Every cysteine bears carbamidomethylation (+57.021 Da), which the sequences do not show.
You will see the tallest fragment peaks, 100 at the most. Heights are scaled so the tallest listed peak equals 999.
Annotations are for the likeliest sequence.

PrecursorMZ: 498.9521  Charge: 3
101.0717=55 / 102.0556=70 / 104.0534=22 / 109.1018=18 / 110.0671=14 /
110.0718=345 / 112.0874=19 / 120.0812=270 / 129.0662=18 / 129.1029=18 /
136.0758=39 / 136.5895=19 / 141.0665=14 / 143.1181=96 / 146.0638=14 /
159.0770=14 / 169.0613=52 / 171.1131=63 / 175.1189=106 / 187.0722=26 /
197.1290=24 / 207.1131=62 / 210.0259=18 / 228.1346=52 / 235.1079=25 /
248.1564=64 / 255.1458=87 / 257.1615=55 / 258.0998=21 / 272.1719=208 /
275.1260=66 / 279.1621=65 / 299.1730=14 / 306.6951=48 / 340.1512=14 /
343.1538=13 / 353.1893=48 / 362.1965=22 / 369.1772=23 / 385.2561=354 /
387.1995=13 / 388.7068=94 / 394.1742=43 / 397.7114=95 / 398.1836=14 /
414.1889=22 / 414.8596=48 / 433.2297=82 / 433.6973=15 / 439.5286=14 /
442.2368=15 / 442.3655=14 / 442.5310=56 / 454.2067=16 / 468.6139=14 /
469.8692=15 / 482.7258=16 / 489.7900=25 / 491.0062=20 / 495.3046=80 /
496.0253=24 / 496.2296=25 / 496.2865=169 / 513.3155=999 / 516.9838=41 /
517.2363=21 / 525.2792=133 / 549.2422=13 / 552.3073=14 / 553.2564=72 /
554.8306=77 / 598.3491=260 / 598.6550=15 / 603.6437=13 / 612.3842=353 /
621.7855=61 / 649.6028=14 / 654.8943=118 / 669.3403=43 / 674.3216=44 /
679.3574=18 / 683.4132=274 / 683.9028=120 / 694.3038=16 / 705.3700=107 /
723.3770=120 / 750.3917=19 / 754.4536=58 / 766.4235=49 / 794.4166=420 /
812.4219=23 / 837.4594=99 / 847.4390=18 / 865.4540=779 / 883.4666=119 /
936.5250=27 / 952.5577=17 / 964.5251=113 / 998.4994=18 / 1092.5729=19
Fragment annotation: y1 +R = 175.1189 | y2 +P = 272.1719 | y2 2+ = 136.5895 | y3 +L = 385.2561 | y4 +Q = 513.3155 | y4 2+ = 257.1615 | y5 +V = 612.3842 | y5 2+ = 306.6951 | y6 +A = 683.4132 | y7 +A = 754.4536 | y9 +PT = 952.5577 | y10 2+ +R = 554.8306 | y11 2+ +S = 598.3491 | y12 2+ +L = 654.8943 | b2 +EG = 187.0722 | b8 = 812.4219 | b9 +A = 883.4666 | b9 2+ = 442.2368 | y2-NH3 = 255.1458 | y4-H2O = 495.3046 | y4-NH3 = 496.2865 | b2-H2O = 169.0613 | b4-H2O = 369.1772 | b5-H2O = 525.2792 | b7-H2O = 723.3770 | b7-H2O 2+ = 362.1965 | b8-H2O = 794.4166 | b8-H2O 2+ = 397.7114 | b9-H2O = 865.4540 | b9-H2O 2+ = 433.2297 | b10-H2O = 964.5251 | b11-H2O = 1092.5729 | a1 = 102.0556 | a2 = 159.0770 | GL-CO internal = 143.1181 | GL internal = 171.1131 | VQ internal = 228.1346 | AVQ internal = 299.1730 | immonium Q = 101.0717 | immonium R-NH3 = 112.0874
What it could be:
#1 EGLSRPTAAVQLPR | very strong
Mods: none; Error: +2.0 ppm; Explained intensity: 69%; Cleavages seen: 11 of 13; Protein: MRN complex-interacting protein (MRNIP, Q6NTE8); Residues: 274-287; Order not fixed by the main ion series: E1-G2, P6-T7

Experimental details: organism=Homo sapiens. The sample: strain: U2OS; material: cells; method: Q Exactive HF; fraction: F5. Peptides were produced with trypsin as the protease. Ion dissociation was performed by HCD.